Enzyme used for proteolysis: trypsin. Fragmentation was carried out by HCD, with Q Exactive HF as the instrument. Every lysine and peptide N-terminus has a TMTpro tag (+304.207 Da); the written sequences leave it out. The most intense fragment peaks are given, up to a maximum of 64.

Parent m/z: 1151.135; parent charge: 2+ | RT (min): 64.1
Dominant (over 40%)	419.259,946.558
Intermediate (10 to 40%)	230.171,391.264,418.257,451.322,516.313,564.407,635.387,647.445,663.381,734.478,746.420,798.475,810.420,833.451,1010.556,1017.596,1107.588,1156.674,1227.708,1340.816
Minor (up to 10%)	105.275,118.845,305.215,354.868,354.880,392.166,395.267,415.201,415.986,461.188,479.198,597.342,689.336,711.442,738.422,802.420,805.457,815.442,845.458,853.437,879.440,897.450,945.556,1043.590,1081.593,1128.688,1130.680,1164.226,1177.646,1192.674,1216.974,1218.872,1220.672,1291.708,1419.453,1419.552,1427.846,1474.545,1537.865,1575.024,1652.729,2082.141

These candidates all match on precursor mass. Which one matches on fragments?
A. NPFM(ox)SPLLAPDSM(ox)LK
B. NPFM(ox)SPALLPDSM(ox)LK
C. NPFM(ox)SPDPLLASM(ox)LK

A. Matches (b and y ions) = 14 for A, 12 for B and 10 for C.

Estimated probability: 0.99
Identified fragments:
b1: 419.259
y6-CH4SO: 946.558
y1: 451.322
b3: 663.381
y7-CH4SO: 1017.596
a3: 635.387
y4-CH4SO: 734.478
b5-CH4SO: 833.451
a1: 391.264
y6: 1010.556
y4: 798.475
b4: 810.420
y10-CH4SO: 1340.816
b4-CH4SO: 746.420
b8-CH4SO: 1156.674
b9-CH4SO: 1227.708
b2: 516.313
b7: 1107.588
y2: 564.407
y3-CH4SO: 647.445
y8-CH4SO: 1130.680
b5: 897.450
y11-CH4SO: 1427.846
int PFM(ox): 392.166
y7: 1081.593
cleaved tag: 305.215
b7-CH4SO: 1043.590
b8: 1220.672
b9: 1291.708
int PFM(ox)S: 479.198
a8: 1192.674
b5-H2O: 879.440
y8-NH3: 1177.646
y3: 711.442
int PLLA: 395.267
int PFM(ox)SPL: 689.336